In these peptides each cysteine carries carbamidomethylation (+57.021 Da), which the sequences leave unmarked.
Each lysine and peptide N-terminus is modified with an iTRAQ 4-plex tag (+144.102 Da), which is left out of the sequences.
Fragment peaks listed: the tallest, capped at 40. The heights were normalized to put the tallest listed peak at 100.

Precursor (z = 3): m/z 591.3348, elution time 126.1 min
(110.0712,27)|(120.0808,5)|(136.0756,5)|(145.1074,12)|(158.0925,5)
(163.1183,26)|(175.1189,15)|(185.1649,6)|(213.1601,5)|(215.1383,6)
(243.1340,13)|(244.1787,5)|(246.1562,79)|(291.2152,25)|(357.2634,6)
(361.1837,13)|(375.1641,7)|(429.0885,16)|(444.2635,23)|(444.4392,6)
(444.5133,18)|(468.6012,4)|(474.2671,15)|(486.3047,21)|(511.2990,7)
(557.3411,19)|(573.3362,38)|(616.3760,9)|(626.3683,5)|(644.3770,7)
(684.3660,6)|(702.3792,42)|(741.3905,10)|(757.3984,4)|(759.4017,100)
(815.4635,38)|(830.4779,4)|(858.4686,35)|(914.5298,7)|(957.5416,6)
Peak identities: 158.0925 y1-NH3, 175.1189 y1, 185.1649 VL-CO internal, 213.1601 VL internal, 215.1383 IE-CO internal, 243.1340 IE internal, 244.1787 b1, 246.1562 y2, 357.2634 b2, 361.1837 y3, 474.2671 y4, 486.3047 b3, 557.3411 b4, 573.3362 y5, 616.3760 a5, 626.3683 b5-H2O, 644.3770 b5, 684.3660 y6-H2O, 702.3792 y6, 741.3905 b6-H2O, 759.4017 b6, 815.4635 y7, 830.4779 a7, 858.4686 b7, 914.5298 y8, 957.5416 b8
Suggested sequence: VIEASDVVLEVLDAR (high, 99%)
Modified residues: only the fixed ones; Elemental formula: C75[13C]3H134N19[15N]O26; Precursor mass error: -1.3 ppm; Share of listed intensity explained: 73%; Bond coverage: 14 of 14; Species: Homo sapiens; Order not fixed by the main ion series: none

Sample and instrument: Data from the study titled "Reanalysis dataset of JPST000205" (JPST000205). Sampled organism(s): Homo sapiens. iTRAQ 4-plex labelled peptides from HCT116 clones, SCX fractionation, reversed-phase LC-MS/MS on LTQ Orbitrap Velos with HCD (and CID) fragmentation. The sample: strain: HCT116; material: cells; health: colorectal cancer; itraq mix: metastatic clone (116, 117) vs non-metastatic parent clone (114, 115). Peptides were generated by digestion with trypsin. Acquired on LTQ Orbitrap Velos.